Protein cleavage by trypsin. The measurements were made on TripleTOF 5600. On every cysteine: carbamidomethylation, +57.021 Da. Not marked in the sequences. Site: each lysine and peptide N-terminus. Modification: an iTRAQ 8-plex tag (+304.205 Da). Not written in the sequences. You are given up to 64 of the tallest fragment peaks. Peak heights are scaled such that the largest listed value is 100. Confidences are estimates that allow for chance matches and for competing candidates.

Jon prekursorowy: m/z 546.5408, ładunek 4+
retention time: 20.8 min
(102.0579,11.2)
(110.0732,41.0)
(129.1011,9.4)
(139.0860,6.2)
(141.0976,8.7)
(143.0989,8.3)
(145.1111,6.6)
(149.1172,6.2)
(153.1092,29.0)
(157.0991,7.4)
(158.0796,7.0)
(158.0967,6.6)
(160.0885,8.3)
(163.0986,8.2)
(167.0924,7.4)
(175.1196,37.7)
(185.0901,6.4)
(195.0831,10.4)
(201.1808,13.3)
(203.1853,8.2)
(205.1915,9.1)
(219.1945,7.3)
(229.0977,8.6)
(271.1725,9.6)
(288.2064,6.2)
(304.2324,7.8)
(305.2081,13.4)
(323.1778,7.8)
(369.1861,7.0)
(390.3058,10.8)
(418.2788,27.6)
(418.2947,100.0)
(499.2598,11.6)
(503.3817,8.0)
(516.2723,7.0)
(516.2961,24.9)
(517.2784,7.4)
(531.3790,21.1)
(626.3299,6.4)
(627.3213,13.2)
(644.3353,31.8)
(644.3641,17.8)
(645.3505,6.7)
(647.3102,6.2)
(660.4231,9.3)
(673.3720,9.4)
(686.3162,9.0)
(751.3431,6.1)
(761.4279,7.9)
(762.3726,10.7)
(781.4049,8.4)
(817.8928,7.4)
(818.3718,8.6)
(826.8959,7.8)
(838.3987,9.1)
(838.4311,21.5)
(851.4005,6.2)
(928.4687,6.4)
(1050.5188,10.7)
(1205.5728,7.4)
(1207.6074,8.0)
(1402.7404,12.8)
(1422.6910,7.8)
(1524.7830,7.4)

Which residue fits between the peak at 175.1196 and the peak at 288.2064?
The interval measures 113.0868 and matches leucine or isoleucine (L/I), residue mass 113.0841.

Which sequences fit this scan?
LLETTDRPDGHQNNLR (0.99)

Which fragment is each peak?
mz,ion
110.0732,imm. H
175.1196,y1
271.1725,y2-NH3
288.2064,y2
390.3058,a1
418.2947,b1
499.2598,y4-NH3
503.3817,a2
516.2961,y4
531.3790,b2
627.3213,y5-NH3
644.3353,y5
660.4231,b3
673.3720,b9++
762.3726,y13++
781.4049,y6
817.8928,y14-H2O++
818.3718,y14-NH3++
826.8959,y14++
838.4311,y7
1050.5188,y9
1402.7404,b10
1422.6910,y12

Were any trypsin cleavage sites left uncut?
None were missed.

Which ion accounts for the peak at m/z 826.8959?
Peak m/z 826.8959 -> y14++: the last 14 residues (ETTDRPDGHQNNLR), charge 2+.

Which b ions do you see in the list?
b1, b2, b3, b9 and b10.